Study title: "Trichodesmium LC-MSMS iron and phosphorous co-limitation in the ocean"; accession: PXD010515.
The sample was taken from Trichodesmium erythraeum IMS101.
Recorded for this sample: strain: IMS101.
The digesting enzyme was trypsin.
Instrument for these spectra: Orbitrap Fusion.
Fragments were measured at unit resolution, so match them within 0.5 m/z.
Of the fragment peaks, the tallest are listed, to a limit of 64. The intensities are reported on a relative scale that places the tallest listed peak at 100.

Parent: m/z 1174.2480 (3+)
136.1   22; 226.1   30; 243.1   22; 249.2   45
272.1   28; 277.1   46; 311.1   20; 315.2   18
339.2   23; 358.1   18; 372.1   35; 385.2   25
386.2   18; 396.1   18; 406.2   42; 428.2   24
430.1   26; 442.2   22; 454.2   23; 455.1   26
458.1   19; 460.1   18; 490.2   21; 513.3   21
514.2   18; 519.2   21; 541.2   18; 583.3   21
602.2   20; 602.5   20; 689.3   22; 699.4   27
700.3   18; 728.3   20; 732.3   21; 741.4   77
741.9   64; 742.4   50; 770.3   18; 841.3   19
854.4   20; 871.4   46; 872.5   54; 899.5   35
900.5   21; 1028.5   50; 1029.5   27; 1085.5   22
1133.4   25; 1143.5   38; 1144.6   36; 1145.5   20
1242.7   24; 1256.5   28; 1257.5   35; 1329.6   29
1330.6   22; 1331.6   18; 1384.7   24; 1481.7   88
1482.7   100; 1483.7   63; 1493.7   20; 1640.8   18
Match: YLELM[+15.9949]TQLSQAANSWSSIPQIDEAEGEKLPR
Certainty: confident, 98%
Chemical formula: C153H242N40O53S
Precursor mass error: +0.9 ppm
Matched intensity: 44%
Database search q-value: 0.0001
Order taken from the database: Y1-L2, M5-L8, S9-S16, S17-I18, A24-E25, G26-E27, P30-R31
Marked peaks:
  136.1 imm. Y
  249.2 a2
  272.1 y2
  277.1 b2
  385.2 y3
  406.2 b3
  513.3 y4
  519.2 b4
  699.4 y6
  741.4 y13(2+)
  841.3 y15(2+)
  899.5 y8
  900.5 y8 iso1
  1028.5 y9
  1029.5 y9 iso1
  1133.4 b20(2+)
  1143.5 y10
  1256.5 y11
  1257.5 y23(2+)
  1384.7 y12
  1481.7 y13
  1482.7 y13 iso1